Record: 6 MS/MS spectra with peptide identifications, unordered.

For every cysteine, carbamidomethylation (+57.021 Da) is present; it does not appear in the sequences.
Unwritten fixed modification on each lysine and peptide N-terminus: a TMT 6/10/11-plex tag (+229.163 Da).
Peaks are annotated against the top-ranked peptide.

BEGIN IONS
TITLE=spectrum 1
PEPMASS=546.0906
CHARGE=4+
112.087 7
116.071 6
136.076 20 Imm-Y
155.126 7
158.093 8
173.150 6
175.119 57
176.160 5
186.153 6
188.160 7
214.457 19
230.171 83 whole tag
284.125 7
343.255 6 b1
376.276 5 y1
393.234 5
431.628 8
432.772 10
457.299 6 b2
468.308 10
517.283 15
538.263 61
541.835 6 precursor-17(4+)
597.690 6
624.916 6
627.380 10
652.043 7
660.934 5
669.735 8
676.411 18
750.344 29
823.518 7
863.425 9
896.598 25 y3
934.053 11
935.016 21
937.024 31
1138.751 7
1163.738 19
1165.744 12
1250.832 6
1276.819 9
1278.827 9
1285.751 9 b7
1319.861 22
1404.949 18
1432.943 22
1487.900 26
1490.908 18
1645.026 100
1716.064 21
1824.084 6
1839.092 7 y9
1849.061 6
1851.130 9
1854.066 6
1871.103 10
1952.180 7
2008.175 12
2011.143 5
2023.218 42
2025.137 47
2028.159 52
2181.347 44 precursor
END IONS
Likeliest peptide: LNLENKDYKK [90%]
Precursor error: -0.3 ppm
Share of listed intensity explained: 19%
Backbone bonds with an ion: 4 of 9
Organism: Homo sapiens
Stretches of unproven order: L3-D7, Y8-K9

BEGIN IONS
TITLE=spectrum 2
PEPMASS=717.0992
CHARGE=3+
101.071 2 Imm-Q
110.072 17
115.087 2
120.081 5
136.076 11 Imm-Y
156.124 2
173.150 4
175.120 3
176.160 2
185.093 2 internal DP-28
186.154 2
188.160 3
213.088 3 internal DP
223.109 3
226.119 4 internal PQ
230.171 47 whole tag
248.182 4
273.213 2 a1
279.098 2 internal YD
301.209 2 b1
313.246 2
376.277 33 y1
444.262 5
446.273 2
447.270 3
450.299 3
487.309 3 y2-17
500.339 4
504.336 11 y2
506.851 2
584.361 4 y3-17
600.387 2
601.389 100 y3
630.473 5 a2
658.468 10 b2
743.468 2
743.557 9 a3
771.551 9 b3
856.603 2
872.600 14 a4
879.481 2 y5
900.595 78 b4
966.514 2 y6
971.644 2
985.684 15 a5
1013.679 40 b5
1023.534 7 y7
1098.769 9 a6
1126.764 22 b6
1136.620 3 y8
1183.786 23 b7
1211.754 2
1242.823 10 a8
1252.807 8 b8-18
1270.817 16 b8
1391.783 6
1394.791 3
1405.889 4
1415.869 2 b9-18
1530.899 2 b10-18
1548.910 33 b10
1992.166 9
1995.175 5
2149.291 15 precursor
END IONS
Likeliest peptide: AKIELLGSYDPQK [99%]
Precursor error: -0.2 ppm
Share of listed intensity explained: 84%
Backbone bonds with an ion: 11 of 12
Organism: Homo sapiens
Stretches of unproven order: Y9-D10

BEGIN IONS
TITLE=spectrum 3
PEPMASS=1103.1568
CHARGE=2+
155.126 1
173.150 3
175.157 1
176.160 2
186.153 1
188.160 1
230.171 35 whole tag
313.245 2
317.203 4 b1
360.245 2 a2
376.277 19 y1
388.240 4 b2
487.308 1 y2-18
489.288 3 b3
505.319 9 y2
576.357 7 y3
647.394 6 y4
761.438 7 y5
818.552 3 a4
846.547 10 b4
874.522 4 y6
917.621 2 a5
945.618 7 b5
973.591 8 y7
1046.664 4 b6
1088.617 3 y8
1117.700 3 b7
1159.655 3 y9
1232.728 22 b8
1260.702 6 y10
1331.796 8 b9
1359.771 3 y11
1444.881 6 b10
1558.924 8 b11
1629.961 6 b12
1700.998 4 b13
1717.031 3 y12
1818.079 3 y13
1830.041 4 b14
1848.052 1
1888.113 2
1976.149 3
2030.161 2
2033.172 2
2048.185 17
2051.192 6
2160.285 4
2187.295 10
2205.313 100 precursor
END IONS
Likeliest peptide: SATKVTADVINAAEK [99%]
Precursor error: +0.3 ppm
Share of listed intensity explained: 85%
Backbone bonds with an ion: 14 of 14
Organism: Homo sapiens
Stretches of unproven order: none

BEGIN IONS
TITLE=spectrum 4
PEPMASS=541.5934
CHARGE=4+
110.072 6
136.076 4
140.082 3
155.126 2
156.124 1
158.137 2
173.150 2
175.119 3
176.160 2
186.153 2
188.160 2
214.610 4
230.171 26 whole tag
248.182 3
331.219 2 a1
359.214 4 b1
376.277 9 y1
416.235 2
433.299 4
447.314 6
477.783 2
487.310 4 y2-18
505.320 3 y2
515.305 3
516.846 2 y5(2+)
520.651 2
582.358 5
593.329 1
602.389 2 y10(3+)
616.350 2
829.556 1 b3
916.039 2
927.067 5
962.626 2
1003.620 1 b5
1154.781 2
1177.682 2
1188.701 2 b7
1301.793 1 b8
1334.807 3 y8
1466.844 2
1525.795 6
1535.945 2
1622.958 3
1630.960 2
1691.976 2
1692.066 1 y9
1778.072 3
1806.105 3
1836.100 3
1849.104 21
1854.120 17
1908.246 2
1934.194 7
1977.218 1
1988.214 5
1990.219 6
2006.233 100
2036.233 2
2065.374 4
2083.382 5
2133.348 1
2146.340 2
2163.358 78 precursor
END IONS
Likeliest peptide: EIKSSQGLKEK [90%]
Precursor error: -0.0 ppm
Share of listed intensity explained: 34%
Backbone bonds with an ion: 9 of 10
Organism: Homo sapiens
Stretches of unproven order: none

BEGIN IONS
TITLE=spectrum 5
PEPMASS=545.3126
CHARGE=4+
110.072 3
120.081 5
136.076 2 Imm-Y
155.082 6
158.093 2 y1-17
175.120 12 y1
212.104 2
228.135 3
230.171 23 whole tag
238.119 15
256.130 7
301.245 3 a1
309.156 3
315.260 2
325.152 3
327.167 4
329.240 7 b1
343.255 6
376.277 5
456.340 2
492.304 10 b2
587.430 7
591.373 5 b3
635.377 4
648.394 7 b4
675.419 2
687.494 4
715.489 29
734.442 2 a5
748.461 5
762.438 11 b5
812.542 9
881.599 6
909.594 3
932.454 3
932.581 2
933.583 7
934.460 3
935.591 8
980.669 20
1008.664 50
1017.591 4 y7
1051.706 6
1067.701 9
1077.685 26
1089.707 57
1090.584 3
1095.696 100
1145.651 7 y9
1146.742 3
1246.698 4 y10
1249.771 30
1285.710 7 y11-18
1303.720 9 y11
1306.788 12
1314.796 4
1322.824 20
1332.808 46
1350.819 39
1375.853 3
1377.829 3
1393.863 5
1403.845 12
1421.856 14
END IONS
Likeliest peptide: VYVGNLGTGAGKGELER [90%]
Precursor error: +0.1 ppm
Share of listed intensity explained: 16%
Backbone bonds with an ion: 10 of 16
Organism: Homo sapiens
Stretches of unproven order: G9-A10, G11-E16

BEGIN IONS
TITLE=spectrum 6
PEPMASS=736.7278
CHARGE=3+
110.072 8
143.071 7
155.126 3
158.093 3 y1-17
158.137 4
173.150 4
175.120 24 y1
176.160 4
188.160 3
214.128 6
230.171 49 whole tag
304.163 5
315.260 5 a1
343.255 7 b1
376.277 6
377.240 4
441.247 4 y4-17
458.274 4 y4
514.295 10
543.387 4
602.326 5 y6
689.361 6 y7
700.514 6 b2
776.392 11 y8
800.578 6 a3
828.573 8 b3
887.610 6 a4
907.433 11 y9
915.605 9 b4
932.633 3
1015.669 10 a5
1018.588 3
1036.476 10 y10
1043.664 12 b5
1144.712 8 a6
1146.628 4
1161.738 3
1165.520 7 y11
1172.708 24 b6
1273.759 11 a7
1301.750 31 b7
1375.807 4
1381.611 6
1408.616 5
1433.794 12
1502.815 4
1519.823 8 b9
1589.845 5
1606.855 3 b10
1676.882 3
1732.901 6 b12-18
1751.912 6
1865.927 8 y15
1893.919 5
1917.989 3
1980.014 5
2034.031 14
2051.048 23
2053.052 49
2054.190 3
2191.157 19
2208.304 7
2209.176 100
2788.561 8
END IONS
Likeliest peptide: LKQSQEEMSSSGPSVR [99%]
Precursor error: -0.3 ppm
Share of listed intensity explained: 46%
Backbone bonds with an ion: 12 of 15
Organism: Homo sapiens
Stretches of unproven order: S11-G12, P13-V15

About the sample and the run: Origin (species): Homo sapiens. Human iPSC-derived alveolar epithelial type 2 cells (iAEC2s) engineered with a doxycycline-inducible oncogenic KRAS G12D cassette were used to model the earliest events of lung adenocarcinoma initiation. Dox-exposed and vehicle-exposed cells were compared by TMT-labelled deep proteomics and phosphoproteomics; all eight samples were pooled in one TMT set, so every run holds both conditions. The protein sample was treated with trypsin for digestion. The mass spectrometer used for acquisition was Q Exactive HF-X. The software merged each recognised isotope cluster into one peak at charge 1.